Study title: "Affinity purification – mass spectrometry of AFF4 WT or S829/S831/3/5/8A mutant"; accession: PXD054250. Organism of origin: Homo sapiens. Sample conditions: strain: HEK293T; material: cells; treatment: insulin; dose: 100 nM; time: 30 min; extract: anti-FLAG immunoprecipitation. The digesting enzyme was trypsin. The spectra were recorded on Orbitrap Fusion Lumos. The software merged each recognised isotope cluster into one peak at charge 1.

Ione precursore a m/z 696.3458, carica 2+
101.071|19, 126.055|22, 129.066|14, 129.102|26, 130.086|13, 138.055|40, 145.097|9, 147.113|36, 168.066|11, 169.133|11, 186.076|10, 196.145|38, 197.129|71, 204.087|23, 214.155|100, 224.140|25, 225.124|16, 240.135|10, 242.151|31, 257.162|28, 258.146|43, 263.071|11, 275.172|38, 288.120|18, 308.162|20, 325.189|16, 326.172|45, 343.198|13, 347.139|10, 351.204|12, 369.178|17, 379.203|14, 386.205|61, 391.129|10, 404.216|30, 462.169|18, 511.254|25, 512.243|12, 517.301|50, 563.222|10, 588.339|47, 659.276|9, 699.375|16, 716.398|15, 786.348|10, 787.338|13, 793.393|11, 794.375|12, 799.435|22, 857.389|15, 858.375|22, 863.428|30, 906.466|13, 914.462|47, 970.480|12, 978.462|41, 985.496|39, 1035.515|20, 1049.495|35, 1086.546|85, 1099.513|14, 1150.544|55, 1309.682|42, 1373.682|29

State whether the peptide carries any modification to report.
Yes, it is modified: oxidation on M6.

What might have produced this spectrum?
QLTADM(+15.99)QALEQK, near certain, 99%

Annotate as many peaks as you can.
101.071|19 a1, 126.055|22 ?, 129.066|14 ?, 129.102|26 y1-H2O, 130.086|13 y1-NH3, 138.055|40 ?, 145.097|9 ?, 147.113|36 y1, 168.066|11 ?, 169.133|11 ?, 186.076|10 ?, 196.145|38 ?, 197.129|71 ?, 204.087|23 ?, 214.155|100 a2, 224.140|25 b2-H2O, 225.124|16 b2-NH3, 240.135|10 ?, 242.151|31 b2, 257.162|28 y2-H2O, 258.146|43 y2-NH3, 263.071|11 internal DM(+15.99), 275.172|38 y2, 288.120|18 internal TAD, 308.162|20 ?, 325.189|16 b3-H2O, 326.172|45 b3-NH3, 343.198|13 b3, 347.139|10 internal M(+15.99)QA, 351.204|12 ?, 369.178|17 ?, 379.203|14 ?, 386.205|61 y3-H2O, 391.129|10 internal DM(+15.99)Q, 404.216|30 y3, 462.169|18 internal ADM(+15.99)Q, 511.254|25 b5-H2O, 512.243|12 b5-NH3, 517.301|50 y4, 563.222|10 ?, 588.339|47 y5, 659.276|9 b6-NH3, 699.375|16 y6-NH3, 716.398|15 y6, 786.348|10 b7-H2O, 787.338|13 b7-NH3, 793.393|11 ?, 794.375|12 ?, 799.435|22 y7-CH4SO, 857.389|15 b8-H2O, 858.375|22 b8-NH3, 863.428|30 y7, 906.466|13 ?, 914.462|47 y8-CH4SO, 970.480|12 b9-H2O, 978.462|41 y8, 985.496|39 y9-CH4SO, 1035.515|20 ?, 1049.495|35 y9, 1086.546|85 y10-CH4SO, 1099.513|14 b10-H2O, 1150.544|55 y10, 1309.682|42 ?, 1373.682|29 ?